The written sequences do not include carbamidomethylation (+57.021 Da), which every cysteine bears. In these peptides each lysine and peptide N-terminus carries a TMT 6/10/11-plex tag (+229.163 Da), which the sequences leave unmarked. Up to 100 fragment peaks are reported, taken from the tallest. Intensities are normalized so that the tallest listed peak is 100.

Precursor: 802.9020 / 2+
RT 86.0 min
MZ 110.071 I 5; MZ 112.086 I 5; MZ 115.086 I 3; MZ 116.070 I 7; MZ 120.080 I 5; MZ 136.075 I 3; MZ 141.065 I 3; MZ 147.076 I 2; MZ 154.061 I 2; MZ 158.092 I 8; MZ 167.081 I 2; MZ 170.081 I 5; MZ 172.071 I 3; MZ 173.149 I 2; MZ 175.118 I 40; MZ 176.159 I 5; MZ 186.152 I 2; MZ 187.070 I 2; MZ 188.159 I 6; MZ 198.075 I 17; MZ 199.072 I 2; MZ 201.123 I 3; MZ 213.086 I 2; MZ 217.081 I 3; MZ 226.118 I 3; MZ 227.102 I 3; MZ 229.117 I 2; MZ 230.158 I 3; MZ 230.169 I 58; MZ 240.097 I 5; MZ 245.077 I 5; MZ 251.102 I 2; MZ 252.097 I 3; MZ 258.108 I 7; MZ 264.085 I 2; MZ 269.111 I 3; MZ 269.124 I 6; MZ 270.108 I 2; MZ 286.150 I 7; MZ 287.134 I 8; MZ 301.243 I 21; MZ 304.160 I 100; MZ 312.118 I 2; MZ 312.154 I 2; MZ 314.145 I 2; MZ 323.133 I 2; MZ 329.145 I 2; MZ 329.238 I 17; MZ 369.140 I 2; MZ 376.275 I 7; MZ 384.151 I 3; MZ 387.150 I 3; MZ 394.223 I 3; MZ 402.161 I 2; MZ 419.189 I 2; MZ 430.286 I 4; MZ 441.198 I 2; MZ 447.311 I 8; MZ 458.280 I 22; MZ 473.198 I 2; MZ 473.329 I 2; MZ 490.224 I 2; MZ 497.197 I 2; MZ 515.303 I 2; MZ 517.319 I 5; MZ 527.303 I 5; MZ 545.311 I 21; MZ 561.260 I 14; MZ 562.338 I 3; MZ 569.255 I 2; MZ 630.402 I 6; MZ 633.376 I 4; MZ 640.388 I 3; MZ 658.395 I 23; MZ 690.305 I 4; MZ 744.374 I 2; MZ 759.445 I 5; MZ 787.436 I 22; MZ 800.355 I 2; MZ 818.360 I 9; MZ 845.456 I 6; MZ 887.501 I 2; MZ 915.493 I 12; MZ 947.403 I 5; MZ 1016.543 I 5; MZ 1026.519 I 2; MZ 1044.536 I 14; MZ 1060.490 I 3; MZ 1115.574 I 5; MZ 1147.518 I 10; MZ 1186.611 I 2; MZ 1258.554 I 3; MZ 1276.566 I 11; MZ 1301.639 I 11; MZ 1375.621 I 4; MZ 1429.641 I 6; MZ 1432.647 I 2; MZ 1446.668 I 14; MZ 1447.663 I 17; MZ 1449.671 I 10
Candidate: VESLEQEAAN[Deamidated]ER
Reliability: confident
Modified residues: deamidation on N10
Chemical formula: C63[13C]4H110N17[15N]O27
Calculated monoisotopic mass: 1603.7892 Da
Error: +0.1 ppm
Matched intensity: 72%
Bond coverage: 11 of 11
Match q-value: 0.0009
Identified fragments: 304.160 -> y2+; 230.169 -> tag ion; 175.118 -> y1+; 658.395 -> b4+; 458.280 -> b2+; 787.436 -> b5+; 301.243 -> a1+; 545.311 -> b3+; 329.238 -> b1+; 1044.536 -> b7+; 561.260 -> y5+; 915.493 -> b6+; 1276.566 -> y11+; 1301.639 -> b10+; 1147.518 -> y10+; 818.360 -> y7+; 158.092 -> y1-NH3+; 287.134 -> y2-NH3+; 258.108 -> internal-EQ; 286.150 -> y2-H2O+; 630.402 -> a4+; 947.403 -> y8+; 759.445 -> a5+; 1115.574 -> b8+; 245.077 -> internal-N[Deamidated]E; 240.097 -> internal-EQ-H2O; 517.319 -> a3+; 1016.543 -> a7+; 527.303 -> b3-H2O+; 112.086 -> immonium R-NH3; 430.286 -> a2+; 690.305 -> y6+; 387.150 -> internal-EQE; 217.081 -> internal-ES; 1060.490 -> y9+; 201.123 -> internal-SL; 1258.554 -> y11-H2O+; 640.388 -> b4-H2O+; 369.140 -> internal-EQE-H2O; 419.189 -> y3+; 199.072 -> internal-ES-H2O; 490.224 -> y4+; 329.145 -> internal-QEA; 1026.519 -> b7-H2O+; 473.198 -> y4-NH3+; 187.070 -> internal-AN[Deamidated]; 1186.611 -> b9+; 887.501 -> a6+; 402.161 -> y3-NH3+; 800.355 -> y7-H2O+

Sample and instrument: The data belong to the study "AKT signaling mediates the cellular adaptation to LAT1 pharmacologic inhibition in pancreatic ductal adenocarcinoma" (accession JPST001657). This sample is of Homo sapiens origin. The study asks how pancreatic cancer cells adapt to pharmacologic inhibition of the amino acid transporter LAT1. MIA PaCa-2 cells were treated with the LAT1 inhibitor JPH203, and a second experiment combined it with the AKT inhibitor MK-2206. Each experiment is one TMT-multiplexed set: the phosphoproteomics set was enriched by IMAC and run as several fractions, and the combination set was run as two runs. Conditions of this sample: strain: MIA PaCa-2; material: cells. Proteins were proteolysed with trypsin. The instrument in this experiment was Q Exactive.